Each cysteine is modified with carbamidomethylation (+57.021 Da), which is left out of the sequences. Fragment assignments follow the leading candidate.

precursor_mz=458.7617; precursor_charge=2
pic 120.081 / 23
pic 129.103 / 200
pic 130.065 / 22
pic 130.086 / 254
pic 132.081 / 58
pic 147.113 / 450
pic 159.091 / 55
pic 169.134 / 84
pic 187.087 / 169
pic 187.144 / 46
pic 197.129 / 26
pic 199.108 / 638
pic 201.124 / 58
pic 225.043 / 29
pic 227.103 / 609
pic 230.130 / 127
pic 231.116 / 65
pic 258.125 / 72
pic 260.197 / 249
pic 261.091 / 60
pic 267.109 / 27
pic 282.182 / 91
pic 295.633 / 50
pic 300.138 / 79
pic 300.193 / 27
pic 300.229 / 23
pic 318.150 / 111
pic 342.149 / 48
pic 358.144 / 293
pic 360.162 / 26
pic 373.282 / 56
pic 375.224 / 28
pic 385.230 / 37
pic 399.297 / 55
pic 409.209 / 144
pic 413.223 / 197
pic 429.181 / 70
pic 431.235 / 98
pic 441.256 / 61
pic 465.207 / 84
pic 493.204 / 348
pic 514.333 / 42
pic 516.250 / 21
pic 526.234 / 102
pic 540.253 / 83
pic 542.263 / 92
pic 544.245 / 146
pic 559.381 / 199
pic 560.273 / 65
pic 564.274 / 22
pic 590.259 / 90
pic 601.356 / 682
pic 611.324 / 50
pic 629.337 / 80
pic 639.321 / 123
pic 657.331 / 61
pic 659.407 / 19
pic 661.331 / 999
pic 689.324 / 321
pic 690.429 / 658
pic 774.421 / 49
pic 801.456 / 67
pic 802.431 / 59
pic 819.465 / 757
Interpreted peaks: y1-H2O (129.103) | y1-NH3 (130.086) | y1 (147.113) | a2 (199.108) | int(SL) (201.124) | b2 (227.103) | int(MV) (231.116) | y2 (260.197) | int(EM) (261.091) | int(VSL-H2O) (282.182) | int(MVS-H2O) (300.138) | int(VSL) (300.193) | int(MVS) (318.150) | int(EMV-H2O) (342.149) | b3 (358.144) | int(EMV) (360.162) | y3 (373.282) | int(MVSL) (431.235) | a5 (516.250) | b5-H2O (526.234) | b5 (544.245) | y5 (559.381) | a6 (629.337) | b6-H2O (639.321) | b6 (657.331) | y6 (690.429) | y7-H2O (801.456) | y7 (819.465)
Proposed sequence: PEMVSLIK (99%)
Theoretical neutral mass: 915.5099 Da
Mass error: -1.2 ppm
Intensity explained: 56%
Taxon: Trichoplusia ni
Neutral mass: 915.509 Da
Peptide ends: one end was not made by the enzyme

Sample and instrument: Species in the dataset: Spodoptera frugiperda and Trichoplusia ni. Proteogenomic resource study building genome assemblies and gene predictions for the insect cell lines Sf21 (Spodoptera frugiperda) and High Five (Trichoplusia ni). Deep proteomes of each cell line were acquired to validate predicted genes; there is no experimental treatment. Sample details: strain: High Five; material: cells; extract: tryptic peptides, high pH reversed-phase prefractionated; method: MaxQuant Andromeda peak list, HCD FTMS. The enzyme used for digestion was trypsin. Peaks come from MaxQuant's processed lists, in which most multiply charged fragments are given as 1+.